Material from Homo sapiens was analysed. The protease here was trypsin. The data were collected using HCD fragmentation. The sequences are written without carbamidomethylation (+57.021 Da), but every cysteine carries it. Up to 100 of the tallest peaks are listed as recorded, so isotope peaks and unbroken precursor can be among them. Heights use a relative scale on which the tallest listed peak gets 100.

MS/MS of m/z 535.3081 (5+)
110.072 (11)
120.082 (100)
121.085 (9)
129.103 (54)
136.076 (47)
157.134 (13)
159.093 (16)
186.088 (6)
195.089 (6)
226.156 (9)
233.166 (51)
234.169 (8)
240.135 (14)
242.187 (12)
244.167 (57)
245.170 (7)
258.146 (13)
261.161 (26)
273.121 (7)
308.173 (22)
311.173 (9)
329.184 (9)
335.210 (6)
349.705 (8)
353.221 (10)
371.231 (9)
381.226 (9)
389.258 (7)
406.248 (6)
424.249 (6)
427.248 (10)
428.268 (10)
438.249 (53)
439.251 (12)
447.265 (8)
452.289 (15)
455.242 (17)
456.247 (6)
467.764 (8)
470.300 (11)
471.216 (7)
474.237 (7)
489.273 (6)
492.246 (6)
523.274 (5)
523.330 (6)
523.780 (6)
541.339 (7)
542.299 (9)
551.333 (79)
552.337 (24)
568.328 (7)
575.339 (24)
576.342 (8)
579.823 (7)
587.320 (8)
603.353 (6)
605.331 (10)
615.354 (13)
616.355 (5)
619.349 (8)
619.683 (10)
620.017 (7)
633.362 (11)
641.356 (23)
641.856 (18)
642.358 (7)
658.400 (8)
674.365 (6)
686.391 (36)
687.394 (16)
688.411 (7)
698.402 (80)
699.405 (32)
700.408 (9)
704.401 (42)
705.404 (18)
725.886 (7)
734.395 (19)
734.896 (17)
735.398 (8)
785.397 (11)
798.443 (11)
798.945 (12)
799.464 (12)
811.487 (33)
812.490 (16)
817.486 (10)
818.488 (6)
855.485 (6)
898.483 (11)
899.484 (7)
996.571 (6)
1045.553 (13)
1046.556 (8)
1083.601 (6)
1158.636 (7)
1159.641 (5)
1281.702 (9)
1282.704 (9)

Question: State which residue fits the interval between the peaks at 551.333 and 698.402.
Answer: Delta = 147.069; match: phenylalanine (F) (residue mass 147.068).

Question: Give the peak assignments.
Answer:
244.167  y2
381.226  y3
438.249  y4
551.333  y5
698.402  y6
349.705  y6²⁺
811.487  y7
406.248  y7²⁺
996.571  y9
1083.601  y10
542.299  y10²⁺
1281.702  y12
641.356  y12²⁺
734.395  y13²⁺
798.443  y14²⁺
619.349  y16³⁺
258.146  b2
371.231  b3
470.300  b4
633.362  b5
704.401  b6
817.486  b7
129.103  y1-H2O
226.156  y2-H2O
725.886  y13-NH3²⁺
240.135  b2-H2O
353.221  b3-H2O
452.289  b4-H2O
615.354  b5-H2O
686.391  b6-H2O
186.088  GQ internal
195.089  GH internal
233.166  IF-CO internal
242.187  KL internal
261.161  IF internal
273.121  SGQ internal
308.173  LGH internal
389.258  FLK internal
428.268  LKW internal
447.265  LVYA internal
455.242  FLGH internal
575.339  FLKW internal
110.072  Imm-H
120.082  Imm-F
136.076  Imm-Y
159.093  Imm-W
121.085  Imm-F iso1
234.169  IF-CO internal iso1
245.170  y2 iso1
439.251  y4 iso1
456.247  FLGH internal iso1
552.337  y5 iso1
576.342  FLKW internal iso1
616.355  b5-H2O iso1
619.683  y16³⁺ iso1
620.017  y16³⁺ iso2
641.856  y12²⁺ iso1
642.358  y12²⁺ iso2
687.394  b6-H2O iso1
699.405  y6 iso1
700.408  y6 iso2
705.404  b6 iso1
734.896  y13²⁺ iso1
735.398  y13²⁺ iso2
798.945  y14²⁺ iso1
812.490  y7 iso1
818.488  b7 iso1
1282.704  y12 iso1

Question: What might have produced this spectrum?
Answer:
1. EKLVYAIFLKWPTSGQLFLGHPK (99%)

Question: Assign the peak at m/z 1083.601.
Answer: The ion y10 gives the peak at m/z 1083.601; it corresponds to the last 10 residues (SGQLFLGHPK), charge 1+.

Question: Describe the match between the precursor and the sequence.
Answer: We calculate m/z 535.3051, so the error is +5.6 ppm.

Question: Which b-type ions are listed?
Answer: b2, b3, b4, b5, b6 and b7.